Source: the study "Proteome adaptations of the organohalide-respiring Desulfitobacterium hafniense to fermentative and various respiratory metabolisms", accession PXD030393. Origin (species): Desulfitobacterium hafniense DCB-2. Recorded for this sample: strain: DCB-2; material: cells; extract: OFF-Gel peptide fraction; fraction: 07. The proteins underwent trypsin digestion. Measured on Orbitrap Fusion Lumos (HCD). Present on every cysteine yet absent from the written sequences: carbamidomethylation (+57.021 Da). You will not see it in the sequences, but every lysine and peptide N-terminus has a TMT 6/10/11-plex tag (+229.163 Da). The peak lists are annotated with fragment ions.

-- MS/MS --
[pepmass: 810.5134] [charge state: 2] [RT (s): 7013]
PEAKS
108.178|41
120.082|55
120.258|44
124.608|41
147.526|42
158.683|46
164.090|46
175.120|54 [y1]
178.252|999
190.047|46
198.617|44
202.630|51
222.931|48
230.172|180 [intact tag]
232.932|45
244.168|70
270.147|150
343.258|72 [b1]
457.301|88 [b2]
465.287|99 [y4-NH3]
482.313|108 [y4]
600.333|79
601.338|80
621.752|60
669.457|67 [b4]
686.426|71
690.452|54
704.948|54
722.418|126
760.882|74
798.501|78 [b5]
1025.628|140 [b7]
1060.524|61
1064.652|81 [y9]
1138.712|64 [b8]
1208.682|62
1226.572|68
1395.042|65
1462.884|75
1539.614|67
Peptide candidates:
- LNVIEINIPPLR (confidence 0.99)
Modifications: only the fixed ones | Chemical formula: C72[13C]4H131N18[15N]O19 | Mass error: +9.2 ppm | Intensity explained: 27% | From protein: Sigma54 specific transcriptional regulator, Fis family (Dhaf_4608, B8FXK8) | Position in protein: 508-519 | Taxon: Desulfitobacterium hafniense | Neutral mass: 1619.012 Da | Residues the ladder does not order: I6-N7, P9-L11